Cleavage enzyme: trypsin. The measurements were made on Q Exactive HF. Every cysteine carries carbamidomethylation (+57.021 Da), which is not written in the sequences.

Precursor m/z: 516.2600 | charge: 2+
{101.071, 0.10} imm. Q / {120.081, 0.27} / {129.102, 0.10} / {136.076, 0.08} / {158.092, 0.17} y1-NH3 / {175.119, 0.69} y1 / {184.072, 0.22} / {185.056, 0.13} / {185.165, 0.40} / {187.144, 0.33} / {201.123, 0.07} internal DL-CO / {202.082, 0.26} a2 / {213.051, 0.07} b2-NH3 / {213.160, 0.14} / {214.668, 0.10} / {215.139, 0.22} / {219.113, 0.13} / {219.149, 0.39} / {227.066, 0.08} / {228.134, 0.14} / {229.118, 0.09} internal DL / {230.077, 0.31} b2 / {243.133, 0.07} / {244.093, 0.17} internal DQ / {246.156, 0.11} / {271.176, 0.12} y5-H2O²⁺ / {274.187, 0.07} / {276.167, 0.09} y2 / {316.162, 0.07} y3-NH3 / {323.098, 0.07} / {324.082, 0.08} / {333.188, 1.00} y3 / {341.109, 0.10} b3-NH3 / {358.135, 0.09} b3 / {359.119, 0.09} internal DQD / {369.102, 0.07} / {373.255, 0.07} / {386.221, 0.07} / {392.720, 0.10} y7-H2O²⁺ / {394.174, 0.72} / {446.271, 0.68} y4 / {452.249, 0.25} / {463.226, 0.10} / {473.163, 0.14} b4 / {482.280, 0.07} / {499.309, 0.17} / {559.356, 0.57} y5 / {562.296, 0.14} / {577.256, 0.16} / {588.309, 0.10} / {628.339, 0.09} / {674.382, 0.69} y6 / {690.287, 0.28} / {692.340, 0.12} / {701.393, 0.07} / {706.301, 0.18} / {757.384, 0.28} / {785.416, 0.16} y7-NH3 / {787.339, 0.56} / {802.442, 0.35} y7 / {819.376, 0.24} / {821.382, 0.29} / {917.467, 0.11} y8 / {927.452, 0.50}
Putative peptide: NDQDLIGTR
Estimated probability: 99%
PTMs: none; Elemental formula: C41H70N14O17; Theoretical neutral mass: 1030.5043 Da; Precursor error: +1.1 ppm; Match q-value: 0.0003; Precursor neutral mass: 1030.505 Da